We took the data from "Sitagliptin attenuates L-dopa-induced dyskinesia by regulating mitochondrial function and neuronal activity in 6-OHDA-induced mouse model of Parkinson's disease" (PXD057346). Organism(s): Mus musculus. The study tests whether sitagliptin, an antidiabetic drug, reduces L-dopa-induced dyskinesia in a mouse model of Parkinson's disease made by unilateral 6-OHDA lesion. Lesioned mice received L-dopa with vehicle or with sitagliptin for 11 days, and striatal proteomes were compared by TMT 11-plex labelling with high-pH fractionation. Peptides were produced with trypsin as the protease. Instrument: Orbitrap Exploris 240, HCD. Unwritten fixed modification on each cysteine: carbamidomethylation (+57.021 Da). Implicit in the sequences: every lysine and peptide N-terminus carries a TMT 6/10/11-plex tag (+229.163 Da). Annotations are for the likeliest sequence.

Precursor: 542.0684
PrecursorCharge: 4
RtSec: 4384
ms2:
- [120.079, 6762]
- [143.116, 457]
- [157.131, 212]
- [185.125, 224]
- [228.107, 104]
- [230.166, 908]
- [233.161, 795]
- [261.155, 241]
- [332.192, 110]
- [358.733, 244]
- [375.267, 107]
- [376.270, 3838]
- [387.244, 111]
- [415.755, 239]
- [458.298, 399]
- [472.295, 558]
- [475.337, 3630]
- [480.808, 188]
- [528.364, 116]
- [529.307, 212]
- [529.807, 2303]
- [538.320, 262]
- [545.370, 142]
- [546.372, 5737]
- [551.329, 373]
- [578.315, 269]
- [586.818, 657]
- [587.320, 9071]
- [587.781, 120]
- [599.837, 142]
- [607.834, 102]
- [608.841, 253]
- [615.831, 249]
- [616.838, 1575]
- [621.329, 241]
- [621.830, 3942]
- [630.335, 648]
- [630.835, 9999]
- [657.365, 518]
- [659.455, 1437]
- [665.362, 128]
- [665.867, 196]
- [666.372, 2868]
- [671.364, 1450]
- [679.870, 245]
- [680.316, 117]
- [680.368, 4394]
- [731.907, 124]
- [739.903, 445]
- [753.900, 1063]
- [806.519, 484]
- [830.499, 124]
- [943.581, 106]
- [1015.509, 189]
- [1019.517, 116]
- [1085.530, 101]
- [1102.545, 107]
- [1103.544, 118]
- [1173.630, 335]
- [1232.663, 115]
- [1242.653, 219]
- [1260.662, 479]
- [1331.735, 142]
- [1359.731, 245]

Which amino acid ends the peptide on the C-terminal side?
Lysine, symbol K.

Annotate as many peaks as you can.
120.079 = immonium F, 157.131 = int. IA-CO, 185.125 = int. IA, 230.166 = tag ion, 233.161 = int. FI-CO, 261.155 = int. FI, 332.192 = int. FIA, 358.733 = b2²⁺, 376.270 = y1, 387.244 = b3²⁺, 415.755 = b4²⁺, 472.295 = b5²⁺, 475.337 = y2, 528.364 = y3-H2O, 529.807 = b6²⁺, 546.372 = y3, 578.315 = b7-H2O²⁺, 587.320 = b7²⁺, 621.830 = b8-H2O²⁺, 630.835 = b8²⁺, 659.455 = y4, 671.364 = b9-H2O²⁺, 680.368 = b9²⁺, 753.900 = b10²⁺, 806.519 = y5, 830.499 = b4, 943.581 = b5, 1173.630 = b7, 1232.663 = a8, 1242.653 = b8-H2O, 1260.662 = b8, 1331.735 = a9, 1359.731 = b9

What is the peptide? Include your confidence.
KEGGLDDSVFIAVK (almost certain)

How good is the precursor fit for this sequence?
The theoretical value, m/z 542.0751, yields a relative error of -12.3 ppm.